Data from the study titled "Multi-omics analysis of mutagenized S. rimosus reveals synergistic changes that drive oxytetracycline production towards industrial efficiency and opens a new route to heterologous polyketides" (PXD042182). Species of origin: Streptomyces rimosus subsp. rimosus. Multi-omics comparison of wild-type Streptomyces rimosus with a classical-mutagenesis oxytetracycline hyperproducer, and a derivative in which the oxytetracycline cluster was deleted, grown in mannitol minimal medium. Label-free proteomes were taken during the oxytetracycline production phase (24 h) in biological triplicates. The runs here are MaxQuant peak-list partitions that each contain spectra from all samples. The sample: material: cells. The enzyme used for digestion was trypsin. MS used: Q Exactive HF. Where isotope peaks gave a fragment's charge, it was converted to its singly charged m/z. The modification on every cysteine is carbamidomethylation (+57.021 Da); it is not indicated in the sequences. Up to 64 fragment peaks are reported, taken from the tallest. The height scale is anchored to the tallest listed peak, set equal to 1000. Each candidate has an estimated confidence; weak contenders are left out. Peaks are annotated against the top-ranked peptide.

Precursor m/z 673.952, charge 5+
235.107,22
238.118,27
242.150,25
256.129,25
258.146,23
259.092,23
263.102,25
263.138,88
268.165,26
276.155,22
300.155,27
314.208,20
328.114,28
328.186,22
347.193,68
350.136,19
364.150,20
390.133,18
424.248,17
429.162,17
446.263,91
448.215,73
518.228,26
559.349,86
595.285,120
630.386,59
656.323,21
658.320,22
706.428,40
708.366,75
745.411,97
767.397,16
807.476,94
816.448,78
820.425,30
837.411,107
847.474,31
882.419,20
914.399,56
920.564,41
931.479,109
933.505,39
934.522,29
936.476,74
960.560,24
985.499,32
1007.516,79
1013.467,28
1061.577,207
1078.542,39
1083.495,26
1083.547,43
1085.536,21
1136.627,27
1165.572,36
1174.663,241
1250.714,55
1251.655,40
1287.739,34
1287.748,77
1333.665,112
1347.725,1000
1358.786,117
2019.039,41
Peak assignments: int PAS-H2O at 238.118 | int PAS at 256.129 | y2-H2O at 258.146 | y2 at 276.155 | int DAL at 300.155 | b3 at 328.186 | y3 at 347.193 | int SFD at 350.136 | int MEE at 390.133 | y4 at 446.263 | int PASFD at 518.228 | y5 at 559.349 | y6 at 630.386 | y13-H2O^2 at 658.320 | y7 at 745.411 | y8 at 816.448 | b7 at 820.425 | y9 at 931.479 | b8 at 933.505 | b9 at 1061.577 | y10 at 1078.542 | y11 at 1165.572 | b10 at 1174.663 | b11 at 1287.739 | y13 at 1333.665 | b12 at 1358.786
Candidates, best first:
#1 DVIQNHLLQLLALTAMEEPASFDADALVAEK, 0.99
Mods: none; Calculated monoisotopic mass: 3364.7225 Da; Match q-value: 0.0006; Source protein: Glucose-6-phosphate 1-dehydrogenase (zwf, A0ABY3ZA83)